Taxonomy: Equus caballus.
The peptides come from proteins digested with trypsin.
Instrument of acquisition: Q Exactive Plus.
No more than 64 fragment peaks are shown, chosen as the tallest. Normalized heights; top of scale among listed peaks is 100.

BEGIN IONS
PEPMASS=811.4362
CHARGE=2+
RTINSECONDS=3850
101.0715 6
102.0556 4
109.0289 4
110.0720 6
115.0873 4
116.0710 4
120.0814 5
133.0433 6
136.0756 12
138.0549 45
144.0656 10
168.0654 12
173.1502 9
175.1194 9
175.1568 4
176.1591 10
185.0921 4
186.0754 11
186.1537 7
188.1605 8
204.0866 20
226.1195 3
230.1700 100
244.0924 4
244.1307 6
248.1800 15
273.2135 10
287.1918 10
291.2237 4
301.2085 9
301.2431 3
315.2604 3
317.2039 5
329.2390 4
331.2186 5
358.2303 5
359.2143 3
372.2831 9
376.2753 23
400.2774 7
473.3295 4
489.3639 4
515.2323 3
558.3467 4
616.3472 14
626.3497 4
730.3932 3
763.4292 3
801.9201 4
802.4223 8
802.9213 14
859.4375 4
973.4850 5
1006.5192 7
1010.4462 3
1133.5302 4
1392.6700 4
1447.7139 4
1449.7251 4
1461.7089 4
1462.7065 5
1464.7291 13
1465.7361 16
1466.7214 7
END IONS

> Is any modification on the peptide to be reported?
Yes, modified as follows: a TMT 6/10/11-plex tag on the N-terminus, carbamidomethylation on C8 and a TMT 6/10/11-plex tag on K10.

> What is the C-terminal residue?
Lysine, K.

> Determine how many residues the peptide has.
10 amino acid residues.

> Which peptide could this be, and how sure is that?
(tmt)-GLTDNENC(cam)LK(tmt) [confident, 99%]

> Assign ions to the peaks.
imm E = 102.0556 | imm C(cam) = 133.0433 | intact tag = 230.1700 | b1 = 287.1918 | a2 = 372.2831 | y1 = 376.2753 | b2 = 400.2774 | a3 = 473.3295 | y2 = 489.3639 | b4 = 616.3472 | b5 = 730.3932 | y4 = 763.4292 | prec-H2O^2 = 802.4223 | prec-NH3^2 = 802.9213 | b6 = 859.4375 | b7 = 973.4850 | y6 = 1006.5192 | b8 = 1133.5302

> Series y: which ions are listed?
y1, y2, y4 and y6.

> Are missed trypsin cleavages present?
It has none.